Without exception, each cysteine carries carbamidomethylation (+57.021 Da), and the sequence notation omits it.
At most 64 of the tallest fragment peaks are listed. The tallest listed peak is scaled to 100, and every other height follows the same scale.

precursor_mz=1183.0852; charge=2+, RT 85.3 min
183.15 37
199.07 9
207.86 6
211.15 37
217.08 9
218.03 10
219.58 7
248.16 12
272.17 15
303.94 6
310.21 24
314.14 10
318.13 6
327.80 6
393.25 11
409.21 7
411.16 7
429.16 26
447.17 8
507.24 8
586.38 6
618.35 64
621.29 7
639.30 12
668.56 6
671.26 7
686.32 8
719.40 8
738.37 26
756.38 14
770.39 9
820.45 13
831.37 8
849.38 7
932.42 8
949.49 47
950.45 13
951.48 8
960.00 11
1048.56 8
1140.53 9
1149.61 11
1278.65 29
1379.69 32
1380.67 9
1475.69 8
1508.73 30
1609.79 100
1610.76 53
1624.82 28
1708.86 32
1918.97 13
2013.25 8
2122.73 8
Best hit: ETSEPIVTETETVETTPSSVTK
Confidence: 99%
Competing matches: none close
Modifications: none
Chemical formula: C99H165N23O43
Calculated mass: 2364.1432 Da
Matched intensity: 69%
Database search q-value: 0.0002
Species: Nematostella vectensis
Precursor neutral mass: 2364.156 Da
Residues the ladder does not order: E1-S3, P5-I6, P17-V20, T21-K22
Assignments: 183.15 (internal-PI-CO), 199.07 (internal-SE-H2O), 211.15 (internal-PI), 217.08 (internal-SE), 248.16 (y2), 310.21 (internal-PIV), 314.14 (internal-SEP), 318.13 (b3), 429.16 (b4-H2O), 447.17 (b4), 618.35 (y6), 639.30 (b6-H2O), 719.40 (y7), 738.37 (b7-H2O), 756.38 (b7), 820.45 (y8), 949.49 (y9), 951.48 (y18-NH3++), 960.00 (y18++), 1048.56 (y10), 1149.61 (y11), 1278.65 (y12), 1379.69 (y13), 1508.73 (y14), 1609.79 (y15), 1708.86 (y16), 1918.97 (y18)

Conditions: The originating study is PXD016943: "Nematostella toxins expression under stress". The sample derives from Nematostella vectensis. Sample details: material: whole polyps (3 females pooled); strain: North Carolina population; treatment: control (20 °C, normal conditions). The protein sample was treated with trypsin for digestion. Instrument = Q Exactive; fragmentation = HCD.